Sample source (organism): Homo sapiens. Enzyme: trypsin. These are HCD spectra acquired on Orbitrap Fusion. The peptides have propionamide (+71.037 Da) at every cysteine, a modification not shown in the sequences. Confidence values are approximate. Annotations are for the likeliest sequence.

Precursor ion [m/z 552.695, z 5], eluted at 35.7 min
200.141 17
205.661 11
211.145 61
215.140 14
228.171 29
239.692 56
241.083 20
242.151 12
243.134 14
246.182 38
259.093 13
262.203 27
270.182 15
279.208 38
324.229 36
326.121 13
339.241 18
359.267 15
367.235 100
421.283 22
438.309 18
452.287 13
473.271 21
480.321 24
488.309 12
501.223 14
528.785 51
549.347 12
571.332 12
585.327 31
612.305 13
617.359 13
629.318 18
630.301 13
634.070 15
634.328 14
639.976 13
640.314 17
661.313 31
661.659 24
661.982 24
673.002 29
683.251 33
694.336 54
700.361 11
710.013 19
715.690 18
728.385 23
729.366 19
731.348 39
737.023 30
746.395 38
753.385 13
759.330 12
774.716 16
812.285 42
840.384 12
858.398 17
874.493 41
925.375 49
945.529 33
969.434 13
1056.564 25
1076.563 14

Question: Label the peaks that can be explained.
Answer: 246.18 y(2) +VK | 359.27 y(3) +L | 488.31 y(4) +E | 617.36 y(5) +E | 746.40 y(6) +E | 874.49 y(7) +K | 945.53 y(8) +A | 473.27 y(8)^2 | 1076.56 y(9) +M | 612.31 y(10)^2 +M[Oxidation] | 661.31 y(16)^3 | 694.34 y(17)^3 +V | 737.02 y(18)^3 +Q | 774.72 y(19)^3 +L | 228.17 b(2) +VK | 438.31 b(4) +PL | 629.32 b(16)^3 | 728.39 y(6)-H2O | 729.37 y(6)-NH3 | 211.15 b(2)-NH3 | 421.28 b(4)-NH3 | 324.23 PLL internal | 339.24 KPL internal | 452.29 PLLQ internal | 501.22 EEEL internal

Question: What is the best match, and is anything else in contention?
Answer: VKPLLQVSRQEEEM[Oxidation]MAKEEELVK (prob. 0.85); VKPLLQVSRQEEEMM[Oxidation]AKEEELVK (prob. 0.10)
Too few site-determining ions to place the modification firmly.

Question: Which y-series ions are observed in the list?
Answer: y2, y3, y4, y5, y6, y7, y8, y9, y10, y16, y17, y18 and y19.

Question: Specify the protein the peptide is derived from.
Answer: Myosin-9 (MYH9, P35579), residues 834 to 856.